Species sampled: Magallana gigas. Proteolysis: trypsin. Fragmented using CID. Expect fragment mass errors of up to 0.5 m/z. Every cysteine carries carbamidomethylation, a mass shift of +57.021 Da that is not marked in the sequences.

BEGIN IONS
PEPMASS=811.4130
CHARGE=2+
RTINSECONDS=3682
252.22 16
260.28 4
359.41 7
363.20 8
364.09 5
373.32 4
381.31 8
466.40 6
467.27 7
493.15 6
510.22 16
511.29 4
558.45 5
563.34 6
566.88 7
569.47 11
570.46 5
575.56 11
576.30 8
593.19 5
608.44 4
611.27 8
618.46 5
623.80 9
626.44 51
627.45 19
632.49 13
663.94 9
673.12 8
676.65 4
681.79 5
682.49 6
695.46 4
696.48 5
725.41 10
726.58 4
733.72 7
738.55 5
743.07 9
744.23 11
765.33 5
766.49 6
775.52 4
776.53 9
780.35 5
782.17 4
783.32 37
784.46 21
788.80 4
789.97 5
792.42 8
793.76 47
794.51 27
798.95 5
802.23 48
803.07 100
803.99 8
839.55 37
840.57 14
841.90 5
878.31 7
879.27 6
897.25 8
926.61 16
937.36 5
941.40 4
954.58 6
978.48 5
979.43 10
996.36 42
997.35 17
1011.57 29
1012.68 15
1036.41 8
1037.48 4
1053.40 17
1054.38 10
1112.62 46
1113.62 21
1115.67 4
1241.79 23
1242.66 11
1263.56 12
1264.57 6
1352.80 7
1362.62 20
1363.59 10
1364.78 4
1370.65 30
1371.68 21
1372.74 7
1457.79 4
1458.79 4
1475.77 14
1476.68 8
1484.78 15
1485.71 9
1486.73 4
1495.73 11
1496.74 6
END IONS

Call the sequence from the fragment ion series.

For precursor m/z 811.4130 and charge 2+: neutral mass 1620.811 Da.

Beginning at water plus a proton (19.018), read the y ions from the C-terminus:
y2 260.28: +241.26 = maybe K/Q + L/I; order not shown
y3 359.41: +99.13 = V
y5 569.47: +210.06 = maybe L/I + P; order not shown
y6 626.44: +56.97 = G
y7 725.41: +98.97 = V
y8 839.55: +114.14 = N
y9 954.58: +115.03 = D
y10 1011.57: +56.99 = G
y11 1112.62: +101.05 = T
y12 1241.79: +129.17 = E
y13 1370.65: +128.86 = E
y14 1484.78: +114.13 = N
Mass difference, last y ion to MH+: 137.04 = H

We read the b series from the N-terminus, starting from a proton (1.007):
b2 252.22: +251.21 = maybe H + N; order not shown
b3 381.31: +129.09 = E
b4 510.22: +128.91 = E
b5 611.27: +101.05 = T
b7 783.32: +172.05 = maybe A + T, or D + G; order not shown
b8 897.25: +113.93 = N
b9 996.36: +99.11 = V
b10 1053.40: +57.04 = G
b12 1263.56: +210.16 = maybe L/I + P; order not shown
b13 1362.62: +99.06 = V
b14 1475.77: +113.15 = L/I
From the final b ion to the whole peptide (MH+ minus water): 128.04 = K/Q

These singly charged ions give only part of the sequence: HNEETGDNVG[210.16]VL(K/Q). Leu and Ile weigh the same, so both are written L.

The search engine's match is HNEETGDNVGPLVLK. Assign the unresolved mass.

The gap of 210.16 is PL, calculated 210.137.
Total: 1620.811 Da calculated, 1620.811 Da from the precursor.

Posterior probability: 99%
Explained peaks: 252.22 = b2 | 260.28 = y2 | 359.41 = y3 | 363.20 = b3-H2O | 381.31 = b3 | 493.15 = b4-NH3 | 510.22 = b4 | 511.29 = b4 13C | 569.47 = y5 | 570.46 = y5 13C | 593.19 = b5-H2O | 608.44 = y6-H2O | 611.27 = b5 | 626.44 = y6 | 627.45 = y6 13C | 632.49 = b12++ | 725.41 = y7 | 726.58 = y7 13C | 743.07 = y14++ | 765.33 = b7-H2O | 783.32 = b7 | 784.46 = b7 13C | 802.23 = precursor-H2O++ | 839.55 = y8 | 840.57 = y8 13C | 897.25 = b8 | 954.58 = y9 | 978.48 = b9-H2O | 979.43 = b9-NH3 | 996.36 = b9 | 997.35 = b9 13C | 1011.57 = y10 | 1012.68 = y10 13C | 1036.41 = b10-NH3 | 1037.48 = b10-NH3 13C | 1053.40 = b10 | 1054.38 = b10 13C | 1112.62 = y11 | 1113.62 = y11 13C | 1241.79 = y12 | 1242.66 = y12 13C | 1263.56 = b12 | 1264.57 = b12 13C | 1352.80 = y13-H2O | 1362.62 = b13 | 1363.59 = b13 13C | 1370.65 = y13 | 1371.68 = y13 13C | 1457.79 = b14-H2O | 1458.79 = b14-NH3 | 1475.77 = b14 | 1476.68 = b14 13C | 1484.78 = y14 | 1485.71 = y14 13C